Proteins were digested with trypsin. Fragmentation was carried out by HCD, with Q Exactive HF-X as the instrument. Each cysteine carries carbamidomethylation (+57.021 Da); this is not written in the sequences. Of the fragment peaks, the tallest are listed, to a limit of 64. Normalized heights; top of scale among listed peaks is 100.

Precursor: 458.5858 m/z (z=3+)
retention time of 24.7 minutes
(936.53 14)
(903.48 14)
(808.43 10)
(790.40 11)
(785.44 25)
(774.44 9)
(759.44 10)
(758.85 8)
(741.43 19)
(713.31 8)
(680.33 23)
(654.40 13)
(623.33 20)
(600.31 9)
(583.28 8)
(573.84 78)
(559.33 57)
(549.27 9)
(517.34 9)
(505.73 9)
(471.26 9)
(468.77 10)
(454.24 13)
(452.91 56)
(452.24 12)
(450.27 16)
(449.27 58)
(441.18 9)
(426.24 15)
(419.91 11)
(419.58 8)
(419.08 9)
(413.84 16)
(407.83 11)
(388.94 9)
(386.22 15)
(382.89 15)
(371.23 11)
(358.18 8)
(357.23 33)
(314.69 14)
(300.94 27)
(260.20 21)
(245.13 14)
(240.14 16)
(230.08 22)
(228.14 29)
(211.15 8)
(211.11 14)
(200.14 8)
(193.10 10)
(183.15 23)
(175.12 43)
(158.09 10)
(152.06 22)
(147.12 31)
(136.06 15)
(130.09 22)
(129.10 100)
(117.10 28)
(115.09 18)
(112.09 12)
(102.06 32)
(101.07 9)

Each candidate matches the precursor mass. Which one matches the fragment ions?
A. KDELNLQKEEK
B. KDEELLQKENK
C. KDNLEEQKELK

Best fit: C
The b and y ion matches total 4 for A, 3 for B and 10 for C.

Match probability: 99%
Peak labels:
immonium Q: 101.07
immonium E: 102.06
y1-H2O: 129.10
y1-NH3: 130.09
y1: 147.12
y2: 260.20
y5-NH3^2+: 314.69
b3: 358.18
y3-H2O: 371.23
y7^2+: 452.24
parent-NH3^3+: 452.91
b4-NH3: 454.24
b4: 471.26
y4: 517.34
b9-NH3^2+: 549.27
b5-NH3: 583.28
b5: 600.31
y10^2+: 623.33
y6: 774.44
y7: 903.48